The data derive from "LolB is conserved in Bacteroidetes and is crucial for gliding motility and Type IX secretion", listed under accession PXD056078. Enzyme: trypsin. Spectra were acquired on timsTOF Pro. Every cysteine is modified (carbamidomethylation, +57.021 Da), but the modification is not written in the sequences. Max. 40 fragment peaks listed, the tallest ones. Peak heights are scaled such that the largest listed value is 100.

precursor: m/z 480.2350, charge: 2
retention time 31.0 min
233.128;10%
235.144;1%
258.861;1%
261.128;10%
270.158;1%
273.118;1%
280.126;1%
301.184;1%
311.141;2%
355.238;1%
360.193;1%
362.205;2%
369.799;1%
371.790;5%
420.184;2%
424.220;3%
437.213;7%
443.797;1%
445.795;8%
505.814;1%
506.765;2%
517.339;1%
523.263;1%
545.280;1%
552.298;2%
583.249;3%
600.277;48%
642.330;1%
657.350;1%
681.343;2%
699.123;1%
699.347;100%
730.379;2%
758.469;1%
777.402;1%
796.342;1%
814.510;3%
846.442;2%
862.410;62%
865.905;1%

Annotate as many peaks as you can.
{"a2": 233.13, "b2": 261.13, "y2-NH3": 273.12, "internal-YF": 311.14, "b3": 360.19, "y3-NH3": 420.18, "y3": 437.21, "b4": 523.26, "y4-NH3": 583.25, "y4": 600.28, "y5-H2O": 681.34, "y5": 699.35, "y6": 862.41}

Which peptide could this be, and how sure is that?
PYVYFDR
Match confidence: 0.95

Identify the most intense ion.
The signal at m/z 699.347 corresponds to y5, namely the last 5 residues (VYFDR), charge 1+.

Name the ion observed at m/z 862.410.
That peak, m/z 862.410, is y6: the last 6 residues (YVYFDR), charge 1+.

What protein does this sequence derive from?
Uncharacterized protein (SAMN05444388_11023, A0A1M5SJM9), residues 101 to 107.